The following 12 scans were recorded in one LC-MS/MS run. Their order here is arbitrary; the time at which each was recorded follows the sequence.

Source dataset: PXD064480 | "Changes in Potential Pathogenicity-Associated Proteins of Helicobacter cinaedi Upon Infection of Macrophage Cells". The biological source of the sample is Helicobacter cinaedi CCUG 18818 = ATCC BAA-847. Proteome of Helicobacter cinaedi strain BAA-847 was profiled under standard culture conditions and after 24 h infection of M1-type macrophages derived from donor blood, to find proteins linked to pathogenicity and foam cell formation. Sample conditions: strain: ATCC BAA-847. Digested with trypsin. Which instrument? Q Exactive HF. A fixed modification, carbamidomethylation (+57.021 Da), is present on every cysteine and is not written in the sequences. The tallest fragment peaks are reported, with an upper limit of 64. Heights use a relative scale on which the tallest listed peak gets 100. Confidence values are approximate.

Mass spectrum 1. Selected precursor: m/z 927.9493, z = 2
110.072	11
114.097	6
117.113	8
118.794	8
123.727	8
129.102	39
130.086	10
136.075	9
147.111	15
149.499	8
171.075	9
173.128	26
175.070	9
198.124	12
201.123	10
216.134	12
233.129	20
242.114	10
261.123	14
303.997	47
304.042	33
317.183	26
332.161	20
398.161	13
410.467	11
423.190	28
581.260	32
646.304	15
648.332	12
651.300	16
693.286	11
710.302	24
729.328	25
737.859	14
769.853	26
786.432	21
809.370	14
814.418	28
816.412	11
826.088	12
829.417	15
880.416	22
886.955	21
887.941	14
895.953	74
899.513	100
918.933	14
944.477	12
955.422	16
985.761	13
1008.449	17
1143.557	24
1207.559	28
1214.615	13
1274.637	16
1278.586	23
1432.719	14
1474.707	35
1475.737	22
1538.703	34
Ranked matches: {"KSTPYAAQQAVESAM(ox)EK": "high"}
Marked peaks: 129.10 = y1-H2O, 130.09 = y1-NH3, 136.08 = imm Y, 147.11 = y1, 198.12 = b2-H2O, 216.13 = b2, 317.18 = b3, 332.16 = int PYA, 423.19 = y3, 581.26 = y5, 646.30 = y6-CH4SO, 648.33 = b6, 693.29 = y6-NH3, 710.30 = y6, 737.86 = y14-CH4SO++, 769.85 = y14++, 809.37 = y7, 816.41 = y8-CH4SO, 829.42 = b8-H2O, 880.42 = y8, 895.95 = parent-CH4SO++, 918.93 = parent-H2O++, 1008.45 = y9, 1143.56 = y11-CH4SO, 1207.56 = y11, 1274.64 = b12, 1278.59 = y12, 1432.72 = b14, 1474.71 = y14-CH4SO, 1538.70 = y14
Recorded at 47.1 min

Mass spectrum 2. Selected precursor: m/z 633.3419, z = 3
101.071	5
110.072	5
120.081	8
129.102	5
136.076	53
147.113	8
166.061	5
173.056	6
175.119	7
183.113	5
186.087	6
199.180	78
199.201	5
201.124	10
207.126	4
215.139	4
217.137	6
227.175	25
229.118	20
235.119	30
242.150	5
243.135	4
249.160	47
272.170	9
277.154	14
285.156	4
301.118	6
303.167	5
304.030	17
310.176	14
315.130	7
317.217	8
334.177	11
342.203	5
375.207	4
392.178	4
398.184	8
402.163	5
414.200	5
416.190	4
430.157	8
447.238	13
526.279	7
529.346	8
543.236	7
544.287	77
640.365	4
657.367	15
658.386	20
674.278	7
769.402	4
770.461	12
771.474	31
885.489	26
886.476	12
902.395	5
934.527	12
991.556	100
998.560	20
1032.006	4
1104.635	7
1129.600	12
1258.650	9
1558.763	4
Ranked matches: {"LIIDGQEMLDILPHYK": "high"}
Marked peaks: 101.07 = imm Q, 110.07 = imm H, 129.10 = y1-H2O, 136.08 = imm Y, 147.11 = y1, 173.06 = int DG, 186.09 = int GQ, 199.18 = a2, 201.12 = int ID-CO, 207.13 = int PH-CO, 227.18 = b2, 229.12 = int ID, 235.12 = int PH, 310.18 = y2, 315.13 = int GQE, 342.20 = int IID, 398.18 = int PHY, 414.20 = int IDGQ, 430.16 = int DGQE, 447.24 = y3, 526.28 = y4-H2O, 544.29 = y4, 640.37 = b6, 657.37 = y5, 769.40 = b7, 770.46 = y6, 885.49 = y7, 998.56 = y8, 1129.60 = y9, 1258.65 = y10, 1558.76 = y13
Recorded at 116.8 min

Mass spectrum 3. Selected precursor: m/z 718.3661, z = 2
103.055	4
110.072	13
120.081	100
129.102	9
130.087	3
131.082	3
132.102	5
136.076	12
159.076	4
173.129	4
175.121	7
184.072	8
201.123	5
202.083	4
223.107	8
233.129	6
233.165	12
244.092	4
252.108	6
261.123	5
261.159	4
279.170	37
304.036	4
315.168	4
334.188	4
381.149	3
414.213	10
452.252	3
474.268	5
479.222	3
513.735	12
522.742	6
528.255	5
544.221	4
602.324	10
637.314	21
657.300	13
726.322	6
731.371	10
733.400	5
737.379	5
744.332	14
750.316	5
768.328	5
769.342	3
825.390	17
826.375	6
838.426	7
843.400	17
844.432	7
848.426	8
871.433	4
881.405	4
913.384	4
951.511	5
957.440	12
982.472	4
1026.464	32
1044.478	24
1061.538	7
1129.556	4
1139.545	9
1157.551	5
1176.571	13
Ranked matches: {"IYHNESVNSLFI": "high"}
Marked peaks: 110.07 = imm H, 120.08 = imm F, 132.10 = y1, 136.08 = imm Y, 173.13 = int SL-CO, 184.07 = int NS-H2O, 201.12 = int SL, 202.08 = int NS, 244.09 = int NE, 252.11 = int HN, 261.16 = y2-H2O, 279.17 = y2, 315.17 = int NSL, 381.15 = int HNE, 414.21 = b3, 479.22 = b8++, 513.74 = b9-H2O++, 522.74 = b9++, 528.26 = b4, 657.30 = b5, 726.32 = b6-H2O, 744.33 = b6, 825.39 = b7-H2O, 826.38 = b7-NH3, 843.40 = b7, 957.44 = b8, 1026.46 = b9-H2O, 1044.48 = b9, 1129.56 = a10, 1139.55 = b10-H2O, 1157.55 = b10
Recorded at 100.3 min

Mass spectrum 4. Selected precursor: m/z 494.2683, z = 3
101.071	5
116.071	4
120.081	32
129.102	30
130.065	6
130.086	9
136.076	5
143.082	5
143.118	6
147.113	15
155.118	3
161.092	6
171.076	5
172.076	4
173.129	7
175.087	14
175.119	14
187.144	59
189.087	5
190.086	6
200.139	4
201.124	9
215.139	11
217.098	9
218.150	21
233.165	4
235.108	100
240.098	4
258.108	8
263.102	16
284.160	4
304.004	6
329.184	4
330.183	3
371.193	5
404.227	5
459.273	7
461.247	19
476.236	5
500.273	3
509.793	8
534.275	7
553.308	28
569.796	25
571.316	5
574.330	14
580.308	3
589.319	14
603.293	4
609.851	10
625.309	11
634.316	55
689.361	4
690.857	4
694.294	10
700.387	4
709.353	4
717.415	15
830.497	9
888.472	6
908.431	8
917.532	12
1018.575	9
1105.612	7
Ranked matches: {"DFISTSLKLEEAK": "high"}
Marked peaks: 120.08 = imm F, 129.10 = y1-H2O, 130.09 = y1-NH3, 147.11 = y1, 161.09 = int ST-CO, 171.08 = int ST-H2O, 189.09 = int ST, 200.14 = y2-H2O, 201.12 = y2-NH3, 218.15 = y2, 235.11 = a2, 263.10 = b2, 329.18 = y3-H2O, 459.27 = y8++, 476.24 = y4, 500.27 = int KLEE, 509.79 = y9++, 553.31 = y10++, 589.32 = y5, 609.85 = y11++, 700.39 = y6-NH3, 717.42 = y6, 830.50 = y7, 917.53 = y8, 1018.58 = y9, 1105.61 = y10
Recorded at 92.3 min

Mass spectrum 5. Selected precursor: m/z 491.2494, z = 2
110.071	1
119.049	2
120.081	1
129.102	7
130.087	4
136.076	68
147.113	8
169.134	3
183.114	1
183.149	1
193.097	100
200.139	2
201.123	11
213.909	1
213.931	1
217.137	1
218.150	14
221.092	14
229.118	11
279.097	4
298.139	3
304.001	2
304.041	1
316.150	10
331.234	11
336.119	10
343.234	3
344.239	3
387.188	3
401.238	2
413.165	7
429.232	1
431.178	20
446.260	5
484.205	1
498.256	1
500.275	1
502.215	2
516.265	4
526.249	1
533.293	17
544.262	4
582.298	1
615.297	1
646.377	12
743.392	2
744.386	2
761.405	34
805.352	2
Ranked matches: {"GYDLSDIAK": "high"}
Marked peaks: 129.10 = y1-H2O, 130.09 = y1-NH3, 136.08 = imm Y, 147.11 = y1, 193.10 = a2, 200.14 = y2-H2O, 201.12 = y2-NH3, 218.15 = y2, 221.09 = b2, 229.12 = int DL, 279.10 = int YD, 298.14 = int DLS-H2O, 316.15 = int DLS, 331.23 = y3, 336.12 = b3, 387.19 = int SDIA, 429.23 = y4-NH3, 431.18 = int DLSD, 446.26 = y4, 516.27 = y5-NH3, 533.29 = y5, 646.38 = y6, 743.39 = y7-H2O, 761.41 = y7
Recorded at 71.9 min

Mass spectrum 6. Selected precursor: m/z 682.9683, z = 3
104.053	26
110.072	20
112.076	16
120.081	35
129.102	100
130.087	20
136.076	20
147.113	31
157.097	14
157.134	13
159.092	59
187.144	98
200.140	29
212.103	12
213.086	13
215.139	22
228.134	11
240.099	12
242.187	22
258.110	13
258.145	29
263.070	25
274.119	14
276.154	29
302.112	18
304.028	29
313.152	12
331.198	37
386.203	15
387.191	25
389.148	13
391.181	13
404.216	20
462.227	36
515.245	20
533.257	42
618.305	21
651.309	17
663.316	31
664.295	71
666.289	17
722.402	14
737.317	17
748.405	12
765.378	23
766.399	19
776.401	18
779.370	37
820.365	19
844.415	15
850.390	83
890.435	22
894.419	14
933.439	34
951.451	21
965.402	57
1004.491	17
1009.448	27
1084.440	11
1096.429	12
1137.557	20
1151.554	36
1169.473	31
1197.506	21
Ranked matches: {"IGEVHDGAATMDWMEQEK": "high"}
Marked peaks: 104.05 = imm M, 110.07 = imm H, 129.10 = y1-H2O, 130.09 = y1-NH3, 147.11 = y1, 159.09 = imm W, 240.10 = int EQ-H2O, 258.11 = int EQ, 258.15 = y2-H2O, 274.12 = int DW-CO, 276.15 = y2, 302.11 = int DW, 386.20 = y3-H2O, 387.19 = y3-NH3, 389.15 = int MEQ, 404.22 = y3, 515.25 = y4-H2O, 533.26 = y4, 651.31 = b6, 664.30 = y5, 779.37 = b8, 850.39 = b9, 933.44 = b10-H2O, 951.45 = b10, 965.40 = y7, 1096.43 = y8, 1197.51 = b12
Recorded at 81.8 min

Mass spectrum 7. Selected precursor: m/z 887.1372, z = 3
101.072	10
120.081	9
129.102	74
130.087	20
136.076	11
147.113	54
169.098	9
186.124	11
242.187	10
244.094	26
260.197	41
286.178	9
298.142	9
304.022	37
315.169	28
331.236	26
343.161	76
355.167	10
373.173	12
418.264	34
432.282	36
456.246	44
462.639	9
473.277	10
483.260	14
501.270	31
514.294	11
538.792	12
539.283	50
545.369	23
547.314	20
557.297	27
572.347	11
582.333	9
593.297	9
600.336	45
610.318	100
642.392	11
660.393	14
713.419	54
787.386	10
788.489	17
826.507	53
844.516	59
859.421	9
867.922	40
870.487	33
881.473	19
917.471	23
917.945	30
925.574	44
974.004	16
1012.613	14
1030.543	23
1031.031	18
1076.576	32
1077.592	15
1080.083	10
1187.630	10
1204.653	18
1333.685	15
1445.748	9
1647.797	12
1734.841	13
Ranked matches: {"KGESVVLLVSGEQEQCQKLESALK": "high"}
Marked peaks: 101.07 = imm Q, 129.10 = y1-H2O, 130.09 = y1-NH3, 147.11 = y1, 169.10 = b2-NH3, 186.12 = b2, 242.19 = y2-H2O, 260.20 = y2, 286.18 = int SVV, 298.14 = b3-NH3, 315.17 = b3, 331.24 = y3, 373.17 = int GESV, 418.26 = y4, 473.28 = a5, 483.26 = b5-H2O, 501.27 = b5, 538.79 = y9++, 547.31 = y5, 582.33 = b6-H2O, 600.34 = b6, 642.39 = y6-H2O, 660.39 = y6, 713.42 = b7, 787.39 = y13-NH3++, 788.49 = y7, 826.51 = b8, 859.42 = y15-NH3++, 867.92 = y15++, 881.47 = parent-NH3+++, 917.47 = y16++, 925.57 = b9, 974.00 = y17++, 1012.61 = b10, 1030.54 = y18++, 1076.58 = y9, 1080.08 = y19++, 1187.63 = y10-NH3, 1204.65 = y10, 1333.69 = y11, 1647.80 = y14, 1734.84 = y15
Recorded at 96.3 min

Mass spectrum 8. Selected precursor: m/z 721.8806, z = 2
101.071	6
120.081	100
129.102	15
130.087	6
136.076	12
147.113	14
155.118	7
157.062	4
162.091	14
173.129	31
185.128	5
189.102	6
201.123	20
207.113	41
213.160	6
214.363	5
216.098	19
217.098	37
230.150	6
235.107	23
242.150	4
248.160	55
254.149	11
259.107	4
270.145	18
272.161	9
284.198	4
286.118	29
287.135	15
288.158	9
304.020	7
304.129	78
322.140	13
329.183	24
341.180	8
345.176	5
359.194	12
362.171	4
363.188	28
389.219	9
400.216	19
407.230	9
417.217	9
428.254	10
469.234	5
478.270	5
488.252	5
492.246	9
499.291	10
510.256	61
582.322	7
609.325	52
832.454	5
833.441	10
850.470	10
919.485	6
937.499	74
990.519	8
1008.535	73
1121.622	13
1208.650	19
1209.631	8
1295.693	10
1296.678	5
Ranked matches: {"FSSLASQIVFDTK": "high"}
Marked peaks: 101.07 = imm Q, 120.08 = imm F, 129.10 = y1-H2O, 130.09 = y1-NH3, 147.11 = y1, 173.13 = int SL-CO, 185.13 = int LA, 201.12 = int SL, 207.11 = a2, 213.16 = int IV, 216.10 = int SQ, 217.10 = b2-H2O, 230.15 = y2-H2O, 235.11 = b2, 242.15 = int QI, 248.16 = y2, 254.15 = int SLA-H2O, 270.15 = int SSL-H2O, 272.16 = int SLA, 287.14 = int ASQ, 288.16 = int SSL, 304.13 = b3-H2O, 322.14 = b3, 329.18 = int SQI, 345.18 = y3-H2O, 359.19 = int SSLA, 362.17 = int VFD, 363.19 = y3, 417.22 = b4-H2O, 428.25 = int SQIV, 488.25 = b5-H2O, 492.25 = y4-H2O, 510.26 = y4, 609.33 = y5, 832.45 = y7-H2O, 833.44 = y7-NH3, 850.47 = y7, 919.49 = y8-H2O, 937.50 = y8, 990.52 = y9-H2O, 1008.54 = y9, 1121.62 = y10, 1208.65 = y11, 1295.69 = y12
Recorded at 104.1 min

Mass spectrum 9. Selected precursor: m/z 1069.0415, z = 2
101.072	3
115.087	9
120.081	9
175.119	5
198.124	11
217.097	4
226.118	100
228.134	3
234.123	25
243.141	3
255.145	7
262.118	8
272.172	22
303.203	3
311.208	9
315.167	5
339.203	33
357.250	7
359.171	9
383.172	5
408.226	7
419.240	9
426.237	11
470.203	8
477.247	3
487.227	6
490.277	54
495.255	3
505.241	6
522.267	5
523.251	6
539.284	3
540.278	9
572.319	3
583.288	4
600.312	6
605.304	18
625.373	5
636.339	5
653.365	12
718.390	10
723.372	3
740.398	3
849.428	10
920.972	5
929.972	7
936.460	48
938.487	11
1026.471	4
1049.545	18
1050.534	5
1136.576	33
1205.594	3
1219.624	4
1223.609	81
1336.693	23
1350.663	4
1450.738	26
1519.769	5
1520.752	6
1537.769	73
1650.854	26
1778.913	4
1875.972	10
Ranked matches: {"NFPQISNLSSISMIDAFPR": "high"}
Marked peaks: 101.07 = imm Q, 120.08 = imm F, 175.12 = y1, 198.12 = int PQ-CO, 226.12 = int PQ, 228.13 = int NL, 234.12 = a2, 255.15 = y2-NH3, 262.12 = b2, 272.17 = y2, 315.17 = int ISN, 339.20 = int PQI, 359.17 = b3, 419.24 = y3, 426.24 = int PQIS, 470.20 = b4-NH3, 487.23 = b4, 490.28 = y4, 540.28 = int PQISN, 572.32 = a5, 583.29 = b5-NH3, 600.31 = b5, 605.30 = y5, 653.37 = int PQISNL, 718.39 = y6, 849.43 = y7, 929.97 = y17-NH3++, 936.46 = y8, 938.49 = y17++, 1049.55 = y9, 1136.58 = y10, 1205.59 = y11-H2O, 1223.61 = y11, 1336.69 = y12, 1450.74 = y13, 1519.77 = y14-H2O, 1520.75 = y14-NH3, 1537.77 = y14, 1650.85 = y15, 1778.91 = y16, 1875.97 = y17
Recorded at 121.0 min

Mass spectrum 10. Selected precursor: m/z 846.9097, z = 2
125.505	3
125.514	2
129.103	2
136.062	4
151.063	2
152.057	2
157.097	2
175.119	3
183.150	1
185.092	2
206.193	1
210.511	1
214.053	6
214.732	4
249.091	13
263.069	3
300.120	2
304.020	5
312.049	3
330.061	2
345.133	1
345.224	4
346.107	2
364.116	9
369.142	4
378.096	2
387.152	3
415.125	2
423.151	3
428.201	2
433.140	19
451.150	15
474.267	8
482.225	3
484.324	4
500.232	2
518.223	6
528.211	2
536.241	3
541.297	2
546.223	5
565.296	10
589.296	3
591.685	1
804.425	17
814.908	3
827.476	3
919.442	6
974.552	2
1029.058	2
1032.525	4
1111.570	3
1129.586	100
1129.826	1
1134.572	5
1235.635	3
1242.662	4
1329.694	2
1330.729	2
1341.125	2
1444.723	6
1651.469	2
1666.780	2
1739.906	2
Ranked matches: {"TM(ox)DSIPLDSKDEIGR": "high"}
Marked peaks: 175.12 = y1, 185.09 = b2-CH4SO, 249.09 = b2, 263.07 = int M(ox)D, 300.12 = b3-CH4SO, 345.22 = y3, 346.11 = b3-H2O, 364.12 = b3, 387.15 = b4-CH4SO, 433.14 = b4-H2O, 451.15 = b4, 474.27 = y4, 500.23 = b5-CH4SO, 541.30 = int PLDSK, 546.22 = b5-H2O, 565.30 = y10++, 589.30 = y5, 804.43 = y7, 814.91 = parent-CH4SO++, 919.44 = y8, 1032.53 = y9, 1111.57 = y10-H2O, 1129.59 = y10, 1242.66 = y11, 1329.69 = y12, 1444.72 = y13
Recorded at 60.6 min

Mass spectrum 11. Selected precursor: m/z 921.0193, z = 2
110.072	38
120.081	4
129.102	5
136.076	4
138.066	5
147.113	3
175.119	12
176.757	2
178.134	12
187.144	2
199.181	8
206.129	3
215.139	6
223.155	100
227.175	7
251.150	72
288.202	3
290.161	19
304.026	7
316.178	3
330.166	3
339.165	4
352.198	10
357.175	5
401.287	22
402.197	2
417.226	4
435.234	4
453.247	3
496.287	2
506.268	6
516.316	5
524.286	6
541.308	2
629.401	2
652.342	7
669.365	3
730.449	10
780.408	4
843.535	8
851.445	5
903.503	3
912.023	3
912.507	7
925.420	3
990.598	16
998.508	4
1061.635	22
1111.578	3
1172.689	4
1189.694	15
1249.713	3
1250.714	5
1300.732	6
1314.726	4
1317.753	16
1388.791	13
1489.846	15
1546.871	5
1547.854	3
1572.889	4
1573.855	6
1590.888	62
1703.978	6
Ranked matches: {"HITTAQQAFLTIDILR": "high"}
Marked peaks: 110.07 = imm H, 120.08 = imm F, 175.12 = y1, 187.14 = int IT-CO, 199.18 = int IL-CO, 215.14 = int IT, 223.16 = a2, 227.18 = int IL, 251.15 = b2, 288.20 = y2, 330.17 = int TID, 352.20 = b3, 401.29 = y3, 402.20 = int TTAQ, 435.23 = b4-H2O, 453.25 = b4, 496.29 = a5, 506.27 = b5-H2O, 516.32 = y4, 524.29 = b5, 629.40 = y5, 652.34 = b6, 730.45 = y6, 780.41 = b7, 843.54 = y7, 851.45 = b8, 912.02 = parent-H2O++, 912.51 = parent-NH3++, 990.60 = y8, 998.51 = b9, 1061.64 = y9, 1111.58 = b10, 1189.69 = y10, 1300.73 = y11-NH3, 1317.75 = y11, 1388.79 = y12, 1489.85 = y13, 1572.89 = y14-H2O, 1573.86 = y14-NH3, 1590.89 = y14, 1703.98 = y15
Recorded at 113.1 min

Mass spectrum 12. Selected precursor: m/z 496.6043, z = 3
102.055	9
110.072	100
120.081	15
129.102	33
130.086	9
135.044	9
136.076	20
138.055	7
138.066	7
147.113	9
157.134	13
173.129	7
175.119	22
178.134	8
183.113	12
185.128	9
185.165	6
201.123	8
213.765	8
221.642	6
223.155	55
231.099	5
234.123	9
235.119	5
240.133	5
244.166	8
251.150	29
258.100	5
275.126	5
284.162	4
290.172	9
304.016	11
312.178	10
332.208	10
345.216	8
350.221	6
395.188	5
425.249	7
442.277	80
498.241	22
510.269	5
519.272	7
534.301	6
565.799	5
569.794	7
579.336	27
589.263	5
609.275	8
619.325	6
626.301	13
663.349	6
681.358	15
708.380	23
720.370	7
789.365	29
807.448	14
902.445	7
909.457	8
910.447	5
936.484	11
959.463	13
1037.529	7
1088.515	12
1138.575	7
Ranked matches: {"HIVTTEVEHPAVR": "high"}
Marked peaks: 102.06 = imm E, 110.07 = imm H, 173.13 = int VT-CO, 175.12 = y1, 183.11 = int VT-H2O, 201.12 = int VT, 221.64 = y4++, 223.16 = a2, 231.10 = int TE, 235.12 = int HP, 251.15 = b2, 290.17 = y5++, 332.21 = b3-H2O, 350.22 = b3, 425.25 = y4-NH3, 442.28 = y4, 510.27 = y9-H2O++, 519.27 = y9++, 534.30 = b5-H2O, 569.79 = y10++, 579.34 = y5, 619.33 = y11++, 663.35 = b6-H2O, 681.36 = b6, 708.38 = y6, 807.45 = y7, 909.46 = b8, 936.48 = y8, 1037.53 = y9, 1138.58 = y10
Apparently also in the isolation window: LAAM(ox)EGIYQGEHR [z=3] - 185.13 = b2, 312.18 = y2, 498.24 = y4, 589.26 = b6, 626.30 = y5, 789.37 = y6, 902.45 = y7, 959.46 = y8, 1088.52 = y9
Recorded at 42.5 min